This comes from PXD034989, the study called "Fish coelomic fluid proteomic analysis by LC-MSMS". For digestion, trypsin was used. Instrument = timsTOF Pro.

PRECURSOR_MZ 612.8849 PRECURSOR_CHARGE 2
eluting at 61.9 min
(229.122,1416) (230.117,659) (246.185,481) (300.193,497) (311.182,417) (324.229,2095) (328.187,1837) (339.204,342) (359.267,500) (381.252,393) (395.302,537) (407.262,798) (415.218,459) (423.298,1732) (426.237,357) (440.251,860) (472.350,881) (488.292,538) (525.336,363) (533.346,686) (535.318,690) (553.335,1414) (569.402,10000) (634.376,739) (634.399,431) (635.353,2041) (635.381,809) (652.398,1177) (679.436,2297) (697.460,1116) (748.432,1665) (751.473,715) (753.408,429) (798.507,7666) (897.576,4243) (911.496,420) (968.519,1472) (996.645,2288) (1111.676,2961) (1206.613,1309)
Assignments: 246.185 is y2 +VK | 359.267 is y3 +I | 472.350 is y4 +L | 569.402 is y5 +P | 697.460 is y6 +Q | 798.507 is y7 +T | 897.576 is y8 +V | 996.645 is y9 +V | 1111.676 is y10 +D | 229.122 is b2 +ID | 328.187 is b3 +V | 753.408 is b7 | 300.193 is a3 | 324.229 is int(PLI) | 339.204 is int(QPL) | 415.218 is int(DVVT) | 423.298 is int(PLIV) | 426.237 is int(VTQP) | 440.251 is int(TQPL)
Peptide call: IDVVTQPLIVK - secure
Modifications: none; Formula: C57H101N13O16; Share of listed intensity explained: 67%; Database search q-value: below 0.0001; Protein match: Alpha-2-macroglobulin (LOC116038991, A0A8C9XC24); Position in protein: 844-854; Neutral mass: 1223.755 Da; Order taken from the database: V10-K11